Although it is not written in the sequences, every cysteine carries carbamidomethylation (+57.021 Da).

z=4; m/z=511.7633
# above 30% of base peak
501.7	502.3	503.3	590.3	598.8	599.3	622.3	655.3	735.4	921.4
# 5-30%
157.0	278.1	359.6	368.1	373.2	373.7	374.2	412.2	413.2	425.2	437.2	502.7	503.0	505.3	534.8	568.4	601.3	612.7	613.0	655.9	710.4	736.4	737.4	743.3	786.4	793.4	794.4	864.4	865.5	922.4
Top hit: AHDIANILQQDHERLDR, probability 99%
Formula: C85H138N30O29 | Calculated monoisotopic mass: 2043.0246 Da | Precursor error: -0.2 ppm | Matched intensity: 34% | Bond coverage: 7 of 16 | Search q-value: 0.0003 | Order not shown by the fragments: A1-H2, D3-I4, A5-N6, Q10-E13, R14-R17
Fragment matches: [(368.1, "b7++"), (425.2, "b8++"), (437.2, "b4"), (534.8, "y8++"), (598.8, "y9++"), (601.3, "b11-H2O++"), (613.0, "y15+++"), (622.3, "b6"), (655.3, "y10++"), (735.4, "b7"), (743.3, "b13++")]

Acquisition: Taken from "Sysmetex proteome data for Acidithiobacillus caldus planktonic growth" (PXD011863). Source organism: Acidithiobacillus caldus. The sample: material: planktonic cells. The proteins underwent trypsin digestion. Which instrument? LTQ Orbitrap Elite. Fragment m/z values are accurate only to about 0.5.